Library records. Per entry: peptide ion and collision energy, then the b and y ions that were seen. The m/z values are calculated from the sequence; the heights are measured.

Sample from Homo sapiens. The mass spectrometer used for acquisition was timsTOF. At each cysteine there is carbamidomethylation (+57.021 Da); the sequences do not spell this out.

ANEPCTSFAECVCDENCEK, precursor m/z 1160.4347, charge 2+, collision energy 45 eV
550.229, 100 (y4)
679.272, 55 (y5)
760.293, 68 (b7)
794.299, 39 (y6)
907.361, 39 (b8)
978.399, 71 (b9)
1213.428, 65 (y9)
1366.540, 61 (b12)

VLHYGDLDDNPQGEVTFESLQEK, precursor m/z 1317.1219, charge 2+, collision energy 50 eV
404.214, 93 (y3)
604.330, 76 (y5)
733.373, 90 (y6)
1028.468, 72 (b9)
1080.557, 47 (y9)
1266.621, 100 (y11)
1491.733, 34 (y13)

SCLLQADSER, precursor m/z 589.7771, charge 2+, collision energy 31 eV
248.070, 41 (b2)
361.154, 29 (b3)
474.238, 32 (b4)
506.221, 41 (y4)
577.258, 100 (y5)
673.334, 25 (b6)
705.316, 25 (y6)
818.400, 59 (y7)
931.484, 26 (y8)

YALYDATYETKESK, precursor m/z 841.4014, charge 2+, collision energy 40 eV
235.108, 30 (b2)
348.192, 100 (b3)
363.187, 15 (y3)
491.282, 27 (y4)
511.255, 18 (b4)
592.330, 12 (y5)
626.282, 28 (b5)
697.319, 19 (b6)
721.373, 45 (y6)
798.367, 19 (b7)
884.436, 26 (y7)
985.484, 16 (y8)
1056.521, 21 (y9)
1090.473, 26 (b9)
1171.548, 18 (y10)
1191.521, 15 (b10)
1334.611, 32 (y11)
1447.695, 23 (y12)
1448.658, 11 (b12)

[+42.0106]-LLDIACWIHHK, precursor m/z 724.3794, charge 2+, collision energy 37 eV
269.186, 20 (b2)
284.172, 35 (y2)
384.213, 100 (b3)
421.231, 74 (y3)
497.297, 38 (b4)
534.315, 38 (y4)
568.334, 15 (b5)
720.394, 27 (y5)
728.365, 21 (b6)
880.425, 36 (y6)
951.462, 76 (y7)
1064.546, 40 (y8)
1179.573, 14 (y9)
1292.657, 13 (y10)

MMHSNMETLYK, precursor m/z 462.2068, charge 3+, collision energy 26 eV
310.176, 94 (y2)
400.147, 71 (b3)
423.260, 99 (y3)
431.156, 30 (b7++)
487.179, 78 (b4)
493.237, 47 (y8++)
524.308, 100 (y4)
561.766, 88 (y9++)
601.222, 53 (b5)
619.754, 55 (b10++)
627.286, 94 (y10++)
653.350, 48 (y5)
732.263, 66 (b6)
784.391, 33 (y6)
861.305, 45 (b7)
962.353, 54 (b8)
985.466, 46 (y8)
1075.437, 28 (b9)

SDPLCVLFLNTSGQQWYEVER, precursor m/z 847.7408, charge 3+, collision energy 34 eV
304.162, 58 (y2)
413.203, 73 (b4)
505.241, 52 (y7++)
532.273, 89 (y4)
597.781, 73 (y9++)
672.302, 94 (b6)
691.820, 55 (y11++)
695.336, 59 (y5)
748.842, 56 (y12++)
785.386, 55 (b7)
805.384, 55 (y13++)
878.918, 100 (y14++)
881.415, 58 (y6)
932.455, 54 (b8)
935.460, 41 (y15++)
1009.474, 49 (y7)
1045.539, 42 (b9)
1137.532, 37 (y8)
1194.554, 95 (y9)
1260.629, 71 (b11)
1281.586, 20 (y10)

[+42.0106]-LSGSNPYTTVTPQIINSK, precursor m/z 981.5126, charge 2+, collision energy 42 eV
348.188, 17 (y3)
387.187, 62 (b4)
461.272, 51 (y4)
501.230, 100 (b5)
574.356, 44 (y5)
761.346, 28 (b7)
799.467, 68 (y7)
862.394, 38 (b8)
900.515, 87 (y8)
963.442, 33 (b9)
999.583, 16 (y9)
1062.510, 47 (b10)
1100.631, 47 (y10)
1163.558, 17 (b11)
1201.679, 46 (y11)
1461.795, 54 (y13)

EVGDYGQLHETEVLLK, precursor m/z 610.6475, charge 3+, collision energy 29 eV
260.197, 72 (y2)
373.281, 59 (y3)
541.316, 100 (y9++)
601.392, 22 (y5)
605.346, 78 (y10++)
633.856, 97 (y11++)
715.388, 69 (y12++)
772.901, 53 (y13++)
801.412, 75 (y14++)
968.541, 63 (y8)
1081.625, 76 (y9)
1229.543, 53 (b11)

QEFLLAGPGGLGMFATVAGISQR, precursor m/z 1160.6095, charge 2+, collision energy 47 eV
405.177, 37 (b3)
560.315, 69 (y5)
631.345, 33 (b5)
631.352, 75 (y6)
702.382, 65 (b6)
730.421, 52 (y7)
759.404, 95 (b7)
831.468, 35 (y8)
902.505, 100 (y9)
913.478, 70 (b9)
970.499, 23 (b10)
1049.574, 25 (y10)
1083.583, 46 (b11)
1180.614, 58 (y11)
1561.816, 71 (y16)
1618.837, 37 (y17)

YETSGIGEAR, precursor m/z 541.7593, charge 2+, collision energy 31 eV
293.113, 22 (b2)
375.199, 30 (y3)
432.220, 33 (y4)
538.214, 21 (b5)
545.304, 17 (y5)
602.326, 67 (y6)
651.298, 14 (b6)
689.358, 68 (y7)
790.405, 100 (y8)
919.448, 23 (y9)

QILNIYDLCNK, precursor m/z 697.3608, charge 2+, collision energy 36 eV
242.150, 27 (b2)
261.156, 38 (y2)
355.234, 33 (b3)
421.186, 51 (y3)
469.277, 67 (b4)
534.270, 16 (y4)
582.361, 43 (b5)
649.297, 51 (y5)
745.424, 18 (b6)
812.361, 100 (y6)
925.445, 53 (y7)
973.535, 36 (b8)
1039.488, 57 (y8)
1133.566, 36 (b9)
1152.572, 51 (y9)
1265.656, 59 (y10)

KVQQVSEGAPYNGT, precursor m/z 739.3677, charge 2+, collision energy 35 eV
356.229, 100 (b3)
551.246, 87 (y5)
583.356, 49 (b5)
679.305, 75 (y7)
856.452, 93 (b8)
927.489, 54 (b9)
1250.565, 24 (y12)

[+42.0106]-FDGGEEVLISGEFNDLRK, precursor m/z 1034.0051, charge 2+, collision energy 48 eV
416.298, 69 (y3)
548.199, 48 (b5)
677.241, 73 (b6)
776.310, 59 (b7)
889.394, 51 (b8)
978.500, 100 (y8)
1002.478, 35 (b9)
1065.532, 95 (y9)
1178.616, 41 (y10)